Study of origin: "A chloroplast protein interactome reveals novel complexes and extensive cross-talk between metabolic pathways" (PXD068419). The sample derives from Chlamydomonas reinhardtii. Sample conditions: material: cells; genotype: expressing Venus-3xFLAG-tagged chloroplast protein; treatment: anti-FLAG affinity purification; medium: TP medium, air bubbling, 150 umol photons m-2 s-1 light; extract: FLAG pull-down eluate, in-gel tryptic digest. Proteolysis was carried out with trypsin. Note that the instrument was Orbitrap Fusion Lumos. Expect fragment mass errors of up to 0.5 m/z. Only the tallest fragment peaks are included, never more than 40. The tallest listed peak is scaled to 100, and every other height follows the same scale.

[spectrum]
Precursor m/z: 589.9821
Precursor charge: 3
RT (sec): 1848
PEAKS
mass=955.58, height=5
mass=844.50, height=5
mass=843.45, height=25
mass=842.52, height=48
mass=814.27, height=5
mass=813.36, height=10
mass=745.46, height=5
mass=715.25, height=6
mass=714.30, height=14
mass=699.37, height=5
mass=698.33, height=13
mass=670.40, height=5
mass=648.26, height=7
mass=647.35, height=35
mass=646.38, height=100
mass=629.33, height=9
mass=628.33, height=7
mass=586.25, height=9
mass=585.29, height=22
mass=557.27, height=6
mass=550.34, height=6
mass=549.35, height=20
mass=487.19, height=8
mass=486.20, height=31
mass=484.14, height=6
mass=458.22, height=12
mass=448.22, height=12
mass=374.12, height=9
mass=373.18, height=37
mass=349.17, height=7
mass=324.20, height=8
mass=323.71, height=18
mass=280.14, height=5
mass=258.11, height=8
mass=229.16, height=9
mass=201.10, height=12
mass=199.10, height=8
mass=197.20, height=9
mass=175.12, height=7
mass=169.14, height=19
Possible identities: {"VEPC[Carbamidomethyl]DIVLPVPTVSSR": 0.99}
Mods: carbamidomethylation on C4
Matched intensity: 75%
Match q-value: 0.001
Organism: Chlamydomonas reinhardtii
Precursor neutral mass: 1766.924 Da
Order taken from the database: V1-E2, P3-C4, D5-I6
Interpreted peaks: {"y1": 175.12, "a2": 201.10, "b2": 229.16, "y6^2": 323.71, "y3": 349.17, "y7^2": 373.18, "y4": 448.22, "a4": 458.22, "b4": 486.20, "b4 iso1": 487.19, "y5": 549.35, "y5 iso1": 550.34, "y6-H2O": 628.33, "y6-NH3": 629.33, "y6": 646.38, "y6 iso1": 647.35, "b6": 714.30, "b6 iso1": 715.25, "y7": 745.46, "b7": 813.36, "b7 iso1": 814.27, "y8": 842.52, "y8 iso1": 843.45, "y9": 955.58}